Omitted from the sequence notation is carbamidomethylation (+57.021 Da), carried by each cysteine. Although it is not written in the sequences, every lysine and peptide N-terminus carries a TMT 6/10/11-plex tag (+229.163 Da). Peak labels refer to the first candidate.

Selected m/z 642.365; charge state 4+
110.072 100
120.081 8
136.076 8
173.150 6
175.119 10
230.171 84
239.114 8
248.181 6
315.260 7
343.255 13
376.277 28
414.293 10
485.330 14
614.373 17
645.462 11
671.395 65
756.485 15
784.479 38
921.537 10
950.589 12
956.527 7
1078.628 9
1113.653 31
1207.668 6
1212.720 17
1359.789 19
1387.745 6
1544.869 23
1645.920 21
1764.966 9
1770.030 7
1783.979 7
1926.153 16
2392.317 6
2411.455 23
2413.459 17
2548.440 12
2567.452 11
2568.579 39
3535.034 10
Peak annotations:
| m/z | ion |
|---|---|
| 376.277 | y1+ +K |
| 950.589 | y4+ +CGK |
| 1113.653 | y5+ +Y |
| 1212.720 | y6+ +V |
| 1359.789 | y7+ +F |
| 1544.869 | y9+ +GQ |
| 1645.920 | y10+ +T |
| 343.255 | b1+ +I |
| 414.293 | b2+ +A |
| 485.330 | b3+ +A |
| 614.373 | b4+ +E |
| 671.395 | b5+ +G |
| 784.479 | b6+ +I |
| 921.537 | b7+ +H |
| 1207.668 | b10+ +TGQ |
| 1764.966 | y11-H2O+ |
| 315.260 | a1+ |
| 756.485 | a6+ |
| 239.114 | int. HT |
| 110.072 | immonium H |
| 120.081 | immonium F |
| 136.076 | immonium Y |
| 230.171 | whole tag |
Potential peptides: {"IAAEGIHTGQFVYCGKK": "99%"}
Chemical formula: C108[13C]12H191N26[15N]3O30S; Monoisotopic mass: 2565.4346 Da; Share of listed intensity explained: 74%; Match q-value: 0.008; Source protein: Large ribosomal subunit protein uL2 (RPL8, P62917); Location: 77-93; Observed mass: 2565.431 Da; Peptide ends: one end was not made by the enzyme

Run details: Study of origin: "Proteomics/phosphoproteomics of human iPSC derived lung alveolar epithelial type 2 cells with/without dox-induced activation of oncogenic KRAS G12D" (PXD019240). The sample was taken from Homo sapiens. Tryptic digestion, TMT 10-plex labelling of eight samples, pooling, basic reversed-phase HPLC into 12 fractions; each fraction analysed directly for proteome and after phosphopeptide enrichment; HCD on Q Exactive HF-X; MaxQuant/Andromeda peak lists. Sample details: strain: iPSC line with NKX2-1 GFP and SFTPC tdTomato reporters; material: iPSC-derived alveolar epithelial type 2 cells; genotype: doxycycline-inducible KRAS G12D in AAVS1; extract: whole proteome; tmt mix: doxycycline vs vehicle. Digestion of the proteins employed trypsin. For these measurements the instrument was Q Exactive HF-X. Processing: isotope clusters collapsed and converted to charge 1; other peaks left as measured.